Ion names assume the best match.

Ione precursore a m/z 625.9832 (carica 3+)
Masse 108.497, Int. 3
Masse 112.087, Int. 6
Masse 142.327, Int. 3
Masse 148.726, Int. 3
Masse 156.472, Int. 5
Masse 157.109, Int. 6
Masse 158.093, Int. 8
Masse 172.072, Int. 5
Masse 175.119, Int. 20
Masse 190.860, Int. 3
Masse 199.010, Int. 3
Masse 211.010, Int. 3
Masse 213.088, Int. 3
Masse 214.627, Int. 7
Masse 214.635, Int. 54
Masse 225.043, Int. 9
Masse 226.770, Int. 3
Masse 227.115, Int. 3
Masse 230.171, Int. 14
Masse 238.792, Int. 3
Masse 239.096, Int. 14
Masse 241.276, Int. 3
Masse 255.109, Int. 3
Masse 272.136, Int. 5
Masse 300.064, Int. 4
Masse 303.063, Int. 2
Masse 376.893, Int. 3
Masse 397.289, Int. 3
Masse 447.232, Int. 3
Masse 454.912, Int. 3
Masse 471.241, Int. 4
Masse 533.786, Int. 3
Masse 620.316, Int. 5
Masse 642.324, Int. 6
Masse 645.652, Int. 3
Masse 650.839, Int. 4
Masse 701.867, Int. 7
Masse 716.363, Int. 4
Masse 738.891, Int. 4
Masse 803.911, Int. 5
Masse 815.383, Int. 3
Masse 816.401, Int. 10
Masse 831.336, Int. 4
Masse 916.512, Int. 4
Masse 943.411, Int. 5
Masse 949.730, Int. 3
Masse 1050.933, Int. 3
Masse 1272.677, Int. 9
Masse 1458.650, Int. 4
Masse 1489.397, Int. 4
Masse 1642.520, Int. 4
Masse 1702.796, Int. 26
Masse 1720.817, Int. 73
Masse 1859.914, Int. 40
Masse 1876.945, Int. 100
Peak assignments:
  112.087 imm. R-NH3
  157.109 y1-H2O
  158.093 y1-NH3
  175.119 y1
  230.171 intact tag
  255.109 b2-NH3
  272.136 b2
  447.232 y4
  620.316 p-NH3^3
  642.324 b9-NH3^2
  650.839 b9^2
  916.512 y6-NH3
  943.411 b8
  1272.677 y9-NH3
Interpretation: RDEEGNEIK(tmt)ESNAR (prob. 0.85)
Theoretical neutral mass: 1874.9285 Da; Precursor error: -0.4 ppm; Explained intensity: 18%; Backbone bonds with an ion: 5 of 13; Protein: RNA polymerase-associated protein LEO1 (LEO1, Q8WVC0)

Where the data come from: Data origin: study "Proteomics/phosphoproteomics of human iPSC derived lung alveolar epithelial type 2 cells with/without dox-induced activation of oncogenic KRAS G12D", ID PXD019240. Organism of origin: Homo sapiens. The sample: strain: iPSC line with NKX2-1 GFP and SFTPC tdTomato reporters; material: iPSC-derived alveolar epithelial type 2 cells; genotype: doxycycline-inducible KRAS G12D in AAVS1; extract: whole proteome; tmt mix: doxycycline vs vehicle. Proteins were digested with trypsin. Instrument: Q Exactive HF-X. Fragment peaks have been charge-reduced to 1+ wherever their charge could be determined.